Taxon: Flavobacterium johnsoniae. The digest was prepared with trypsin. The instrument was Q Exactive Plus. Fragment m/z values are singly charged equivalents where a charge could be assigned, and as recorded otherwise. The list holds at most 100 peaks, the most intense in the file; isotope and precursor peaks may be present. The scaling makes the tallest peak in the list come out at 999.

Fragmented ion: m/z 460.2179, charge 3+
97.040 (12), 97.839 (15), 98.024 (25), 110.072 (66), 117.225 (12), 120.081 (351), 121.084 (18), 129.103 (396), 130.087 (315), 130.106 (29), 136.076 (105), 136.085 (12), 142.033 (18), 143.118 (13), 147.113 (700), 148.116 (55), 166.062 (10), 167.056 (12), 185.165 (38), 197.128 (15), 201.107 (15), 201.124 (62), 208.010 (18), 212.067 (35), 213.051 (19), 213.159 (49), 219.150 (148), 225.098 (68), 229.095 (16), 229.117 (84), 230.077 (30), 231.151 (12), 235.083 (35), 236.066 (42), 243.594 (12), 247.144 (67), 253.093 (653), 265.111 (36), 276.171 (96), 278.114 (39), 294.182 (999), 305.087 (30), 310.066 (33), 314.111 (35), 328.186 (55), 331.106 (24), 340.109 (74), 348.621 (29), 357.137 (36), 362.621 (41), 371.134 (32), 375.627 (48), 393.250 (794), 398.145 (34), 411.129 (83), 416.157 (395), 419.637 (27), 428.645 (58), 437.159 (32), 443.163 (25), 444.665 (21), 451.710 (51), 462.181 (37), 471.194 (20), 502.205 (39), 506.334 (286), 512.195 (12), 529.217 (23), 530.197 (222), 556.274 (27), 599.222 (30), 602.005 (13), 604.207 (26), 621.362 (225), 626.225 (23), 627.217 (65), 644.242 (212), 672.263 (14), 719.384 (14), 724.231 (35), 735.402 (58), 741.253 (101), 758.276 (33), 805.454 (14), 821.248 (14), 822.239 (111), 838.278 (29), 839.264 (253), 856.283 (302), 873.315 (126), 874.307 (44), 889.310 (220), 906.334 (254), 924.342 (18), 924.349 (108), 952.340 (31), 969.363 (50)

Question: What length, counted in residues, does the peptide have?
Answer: It has 11 residues.

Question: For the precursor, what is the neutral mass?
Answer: In daltons, 1377.632, from (m/z − 1.00728) × 3.

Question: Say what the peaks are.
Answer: {"147.113": "y(1) +K", "294.182": "y(2) +F", "393.250": "y(3) +V", "197.128": "y(3)^2+", "506.334": "y(4) +I", "621.362": "y(5) +D", "735.402": "y(6) +N", "253.093": "b(2) +DH", "416.157": "b(3) +Y", "530.197": "b(4) +N", "644.242": "b(5) +N", "873.315": "b(7) +ND", "437.159": "b(7)^2+", "129.103": "y(1)-18", "130.087": "y(1)-17", "276.171": "y(2)-18", "235.083": "b(2)-18", "398.145": "b(3)-18", "512.195": "b(4)-18", "627.217": "b(5)-17", "314.111": "b(5)-17^2+", "741.253": "b(6)-17", "371.134": "b(6)-17^2+", "856.283": "b(7)-17", "428.645": "b(7)-17^2+", "969.363": "b(8)-17", "225.098": "a(2)", "502.205": "a(4)", "185.165": "IV-28 internal", "201.124": "DI-28 internal", "213.159": "IV internal", "219.150": "VF-28 internal", "229.095": "NN internal", "229.117": "DI internal", "230.077": "ND internal", "247.144": "VF internal", "278.114": "YN internal", "328.186": "DIV internal", "529.217": "HYNN internal", "110.072": "imm H", "120.081": "imm F", "136.076": "imm Y", "121.084": "imm F M+1", "130.106": "y(1)-18 M+1", "148.116": "y(1) M+1"}

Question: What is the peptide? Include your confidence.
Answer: DHYNNNDIVFK
Match confidence: 99%
Could also be: none found

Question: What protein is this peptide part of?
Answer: Conserved repeat domain protein (Fjoh_3952, A5FCV7), residues 3137 to 3147.

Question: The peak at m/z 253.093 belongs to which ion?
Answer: m/z 253.093, ion b(2), the first 2 residues (DH), charge 1+.

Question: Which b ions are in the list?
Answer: b2, b3, b4, b5 and b7.